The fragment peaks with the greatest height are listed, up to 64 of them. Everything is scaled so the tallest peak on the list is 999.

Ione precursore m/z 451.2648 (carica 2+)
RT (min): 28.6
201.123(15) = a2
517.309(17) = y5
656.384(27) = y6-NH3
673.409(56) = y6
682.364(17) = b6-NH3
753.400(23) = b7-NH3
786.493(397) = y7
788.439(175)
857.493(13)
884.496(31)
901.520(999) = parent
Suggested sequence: DLRGRTAL
Reliability: very likely, 90%
Modified residues: none
Molecular formula: C37H68N14O12
Precursor mass error: +1.0 ppm
Intensity explained: 88%
Organism: Homo sapiens
Neutral mass: 900.515 Da

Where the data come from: Sample: Homo sapiens. Cells lysed, HLA-I complexes immunoprecipitated with W6/32, peptides acid-eluted, RP-HPLC fractionated (odd/even pools without beta2-microglobulin), label-free LC-MS/MS on Orbitrap Fusion Lumos with de novo sequencing. The sample: strain: C8166; material: T cell line cells; treatment: uninfected; extract: HLA class I-bound peptides (W6/32 immunoprecipitation). Protease digestion: not performed. Instrument | Orbitrap Fusion Lumos.